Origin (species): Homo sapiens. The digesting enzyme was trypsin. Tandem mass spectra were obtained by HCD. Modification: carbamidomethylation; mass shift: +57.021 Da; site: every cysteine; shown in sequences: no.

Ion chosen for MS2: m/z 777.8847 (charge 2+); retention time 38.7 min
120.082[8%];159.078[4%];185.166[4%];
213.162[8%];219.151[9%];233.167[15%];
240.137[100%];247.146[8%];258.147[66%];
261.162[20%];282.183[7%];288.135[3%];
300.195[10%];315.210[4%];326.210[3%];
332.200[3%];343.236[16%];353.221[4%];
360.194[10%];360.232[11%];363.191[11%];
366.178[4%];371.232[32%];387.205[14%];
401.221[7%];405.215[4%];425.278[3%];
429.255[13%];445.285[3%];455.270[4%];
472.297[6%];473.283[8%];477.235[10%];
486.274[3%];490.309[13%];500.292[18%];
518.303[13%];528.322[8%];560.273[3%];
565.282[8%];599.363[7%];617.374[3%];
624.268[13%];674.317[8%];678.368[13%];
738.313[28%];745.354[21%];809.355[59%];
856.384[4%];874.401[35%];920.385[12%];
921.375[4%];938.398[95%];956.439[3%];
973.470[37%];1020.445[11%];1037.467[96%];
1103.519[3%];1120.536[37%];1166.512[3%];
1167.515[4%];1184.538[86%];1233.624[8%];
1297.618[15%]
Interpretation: ASVLFVEANM(+15.99)NSEK
Reliability: very high, 99%
Modifications: oxidation on M10
Chemical formula: C66H107N17O24S
Calculated monoisotopic mass: 1553.7396 Da
Precursor error: +9.8 ppm
Explained intensity: 88%
Protein's organism: Homo sapiens
Precursor neutral mass: 1553.755 Da
Ions assigned:
mz,ion
363.191,y3
477.235,y4
624.268,y5
738.313,y6
809.355,y7
938.398,y8
1037.467,y9
1184.538,y10
1297.618,y11
159.078,b2
258.147,b3
371.232,b4
518.303,b5
617.374,b6
560.273,y5-CH4SO
674.317,y6-CH4SO
745.354,y7-CH4SO
874.401,y8-CH4SO
920.385,y8-H2O
921.375,y8-NH3
973.470,y9-CH4SO
1020.445,y9-NH3
1120.536,y10-CH4SO
1167.515,y10-NH3
1233.624,y11-CH4SO
240.137,b3-H2O
353.221,b4-H2O
500.292,b5-H2O
599.363,b6-H2O
343.236,a4
490.309,a5
185.166,internal-VL-CO
213.162,internal-VL
219.151,internal-FV-CO
233.167,internal-LF-CO
247.146,internal-FV
261.162,internal-LF
282.183,internal-SVL-H2O
300.195,internal-SVL
360.232,internal-VLF
120.082,imm F